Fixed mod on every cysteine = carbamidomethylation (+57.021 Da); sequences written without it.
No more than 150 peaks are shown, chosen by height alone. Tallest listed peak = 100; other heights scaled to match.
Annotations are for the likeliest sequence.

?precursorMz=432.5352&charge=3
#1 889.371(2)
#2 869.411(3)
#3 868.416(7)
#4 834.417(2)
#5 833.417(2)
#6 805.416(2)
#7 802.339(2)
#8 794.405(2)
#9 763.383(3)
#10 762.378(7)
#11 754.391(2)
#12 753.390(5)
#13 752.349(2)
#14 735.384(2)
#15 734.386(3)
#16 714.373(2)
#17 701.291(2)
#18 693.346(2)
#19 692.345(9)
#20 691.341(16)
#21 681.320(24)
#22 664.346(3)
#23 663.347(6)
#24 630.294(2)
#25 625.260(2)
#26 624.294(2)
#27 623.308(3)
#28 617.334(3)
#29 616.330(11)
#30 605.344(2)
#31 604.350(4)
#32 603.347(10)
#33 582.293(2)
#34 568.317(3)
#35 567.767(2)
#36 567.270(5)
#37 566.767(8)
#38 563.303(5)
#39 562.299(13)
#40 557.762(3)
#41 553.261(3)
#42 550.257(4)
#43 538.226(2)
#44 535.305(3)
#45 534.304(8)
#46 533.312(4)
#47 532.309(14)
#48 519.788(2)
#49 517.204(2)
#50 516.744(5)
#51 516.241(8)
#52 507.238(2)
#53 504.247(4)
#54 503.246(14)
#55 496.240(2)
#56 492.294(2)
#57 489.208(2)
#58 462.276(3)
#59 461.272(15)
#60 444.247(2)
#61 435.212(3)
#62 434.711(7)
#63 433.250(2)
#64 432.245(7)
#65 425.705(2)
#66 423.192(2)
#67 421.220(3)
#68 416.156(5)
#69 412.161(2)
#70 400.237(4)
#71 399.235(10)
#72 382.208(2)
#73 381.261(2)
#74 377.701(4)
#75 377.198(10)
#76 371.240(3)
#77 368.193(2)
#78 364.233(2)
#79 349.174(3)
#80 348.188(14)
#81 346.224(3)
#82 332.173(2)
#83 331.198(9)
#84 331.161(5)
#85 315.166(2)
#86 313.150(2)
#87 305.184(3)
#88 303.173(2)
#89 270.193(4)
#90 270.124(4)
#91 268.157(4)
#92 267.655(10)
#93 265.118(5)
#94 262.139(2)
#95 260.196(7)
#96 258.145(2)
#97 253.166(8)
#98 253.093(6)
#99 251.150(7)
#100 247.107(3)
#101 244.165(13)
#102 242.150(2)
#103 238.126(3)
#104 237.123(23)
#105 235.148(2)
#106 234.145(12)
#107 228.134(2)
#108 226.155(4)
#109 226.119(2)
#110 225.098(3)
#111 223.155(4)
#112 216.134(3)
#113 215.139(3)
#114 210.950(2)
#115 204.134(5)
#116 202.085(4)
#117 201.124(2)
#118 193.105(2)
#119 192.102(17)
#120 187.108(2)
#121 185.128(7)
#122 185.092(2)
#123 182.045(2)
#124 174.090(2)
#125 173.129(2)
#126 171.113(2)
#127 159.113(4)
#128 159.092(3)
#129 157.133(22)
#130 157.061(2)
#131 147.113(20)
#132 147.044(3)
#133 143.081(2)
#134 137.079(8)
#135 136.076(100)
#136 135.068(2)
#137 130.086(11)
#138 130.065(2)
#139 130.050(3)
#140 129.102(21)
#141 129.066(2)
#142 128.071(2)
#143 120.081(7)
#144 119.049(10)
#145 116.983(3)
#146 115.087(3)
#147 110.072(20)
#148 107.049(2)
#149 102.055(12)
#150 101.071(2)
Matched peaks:
ion	m/z
y1 +K	147.11
y2 +P	244.17
y3 +S	331.20
y5 +GD	503.25
y6 +L	616.33
y7 +H	753.39
y7^2	377.20
y8 +D	868.42
y8^2	434.71
y9^2 +Y	516.24
y10^2 +T	566.77
b2 +YT	265.12
y1-18	129.10
y1-17	130.09
y2-18	226.16
y7-18^2	368.19
y8-18^2	425.71
y9-18^2	507.24
y10-18^2	557.76
b2-18	247.11
a2	237.12
internal YDH	416.16
internal TYDH	517.20
H immonium	110.07
Y immonium	136.08
Y immonium iso1	137.08
a2 iso1	238.13
y7^2 iso1	377.70
y8^2 iso1	435.21
y5 iso1	504.25
y9^2 iso1	516.74
y10^2 iso1	567.27
y10^2 iso2	567.77
y6 iso1	617.33
y7 iso1	754.39
y8 iso1	869.41
Plausible peptides:
1. YTYDHLGDSPK | 99%
Formula: C58H82N14O20; Intensity explained: 42%; Bonds covered: 9 of 10; Protein: NADH-ubiquinone oxidoreductase 75 kDa subunit, mitochondrial (NDUFS1, P28331); Protein positions: 440-450; Organism: Homo sapiens; Precursor neutral mass: 1294.584 Da; Residues whose order the peaks leave open: G7-D8

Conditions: Biological source: Homo sapiens. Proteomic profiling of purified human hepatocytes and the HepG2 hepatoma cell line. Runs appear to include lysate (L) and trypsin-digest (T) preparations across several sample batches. Sample details: method: Q Exactive, LC-MS/MS. Acquired with HCD fragmentation.